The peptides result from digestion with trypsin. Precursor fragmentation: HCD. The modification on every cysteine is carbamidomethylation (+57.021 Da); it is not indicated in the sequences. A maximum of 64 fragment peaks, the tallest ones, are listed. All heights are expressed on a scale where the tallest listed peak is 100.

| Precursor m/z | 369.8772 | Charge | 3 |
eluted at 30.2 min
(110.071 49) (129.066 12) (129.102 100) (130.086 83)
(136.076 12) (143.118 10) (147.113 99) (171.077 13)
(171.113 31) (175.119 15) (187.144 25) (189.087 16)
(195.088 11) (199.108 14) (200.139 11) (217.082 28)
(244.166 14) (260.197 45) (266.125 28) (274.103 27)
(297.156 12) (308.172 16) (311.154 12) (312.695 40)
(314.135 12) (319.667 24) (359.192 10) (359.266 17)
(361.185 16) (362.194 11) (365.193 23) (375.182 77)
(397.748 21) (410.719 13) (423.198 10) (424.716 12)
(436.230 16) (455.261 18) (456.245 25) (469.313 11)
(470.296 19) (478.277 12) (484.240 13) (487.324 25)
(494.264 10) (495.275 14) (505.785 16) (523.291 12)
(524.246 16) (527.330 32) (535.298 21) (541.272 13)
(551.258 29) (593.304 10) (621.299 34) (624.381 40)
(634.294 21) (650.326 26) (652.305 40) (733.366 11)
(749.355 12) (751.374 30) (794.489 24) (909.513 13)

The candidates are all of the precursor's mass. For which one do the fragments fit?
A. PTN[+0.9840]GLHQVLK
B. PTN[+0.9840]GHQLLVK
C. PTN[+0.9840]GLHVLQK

A, peptide PTN[+0.9840]GLHQVLK. Series b and y, matched ions: 20 for A, 11 for B and 15 for C.

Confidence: 99%
Peak assignments:
110.071 → imm H
129.102 → y1-H2O
130.086 → y1-NH3
147.113 → y1
171.113 → a2
189.087 → internal-TN[+0.9840]-CO
199.108 → b2
217.082 → internal-TN[+0.9840]
244.166 → y4++
260.197 → y2
266.125 → internal-HQ
274.103 → internal-TN[+0.9840]G
308.172 → internal-GLH
311.154 → b6++
312.695 → y5++
314.135 → b3
359.266 → y3
365.193 → internal-HQV
375.182 → b7++
397.748 → y7++
423.198 → internal-N[+0.9840]GLH
424.716 → b8++
436.230 → internal-GLHQ
455.261 → y8++
456.245 → a5
469.313 → y4-H2O
470.296 → y4-NH3
478.277 → internal-LHQV
484.240 → b5
487.324 → y4
505.785 → y9++
593.304 → a6
621.299 → b6
624.381 → y5
749.355 → b7
794.489 → y7
909.513 → y8